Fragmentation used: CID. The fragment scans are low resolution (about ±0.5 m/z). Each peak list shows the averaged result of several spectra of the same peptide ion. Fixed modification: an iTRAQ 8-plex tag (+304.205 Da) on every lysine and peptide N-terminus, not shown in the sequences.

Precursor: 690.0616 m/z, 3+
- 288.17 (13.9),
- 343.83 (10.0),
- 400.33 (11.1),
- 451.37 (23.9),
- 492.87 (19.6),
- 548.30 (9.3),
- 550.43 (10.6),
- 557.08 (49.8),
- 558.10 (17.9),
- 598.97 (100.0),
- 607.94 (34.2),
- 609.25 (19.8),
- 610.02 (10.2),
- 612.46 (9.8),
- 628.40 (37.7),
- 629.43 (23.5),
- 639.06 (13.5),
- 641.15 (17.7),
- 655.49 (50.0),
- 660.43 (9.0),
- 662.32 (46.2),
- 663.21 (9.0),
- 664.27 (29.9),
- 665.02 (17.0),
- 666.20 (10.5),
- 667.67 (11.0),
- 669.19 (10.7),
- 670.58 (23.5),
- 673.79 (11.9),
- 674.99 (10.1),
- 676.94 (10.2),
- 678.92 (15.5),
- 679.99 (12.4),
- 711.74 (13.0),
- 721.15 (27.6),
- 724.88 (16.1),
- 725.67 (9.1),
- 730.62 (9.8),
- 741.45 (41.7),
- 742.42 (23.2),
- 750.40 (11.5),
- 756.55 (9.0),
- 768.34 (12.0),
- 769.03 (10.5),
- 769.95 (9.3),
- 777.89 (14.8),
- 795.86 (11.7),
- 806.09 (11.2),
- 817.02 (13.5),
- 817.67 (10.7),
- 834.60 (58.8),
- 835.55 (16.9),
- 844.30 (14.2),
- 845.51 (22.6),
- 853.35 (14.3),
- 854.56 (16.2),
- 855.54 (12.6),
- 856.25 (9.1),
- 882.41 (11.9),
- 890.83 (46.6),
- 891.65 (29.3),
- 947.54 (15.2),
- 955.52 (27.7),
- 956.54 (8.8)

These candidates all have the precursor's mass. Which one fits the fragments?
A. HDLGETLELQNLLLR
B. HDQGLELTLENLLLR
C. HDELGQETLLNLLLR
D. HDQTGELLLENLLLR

C, namely HDELGQETLLNLLLR.

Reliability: confident, 99%
Annotated peaks: {"y2": 288.17, "b3^2": 343.83, "b4^2": 400.33, "b6^2": 492.87, "b7^2 or b2": 557.08, "b8-H2O^2": 598.97, "b8^2": 607.94, "y5": 628.40, "b9-H2O^2": 655.49, "b9^2": 664.27, "y6": 741.45, "y6+i": 742.42, "y13^2": 756.55, "b11^2": 777.89, "b12^2": 834.60, "y7": 854.56, "b13^2": 890.83, "b14^2": 947.54, "y8": 955.52, "y8+i": 956.54}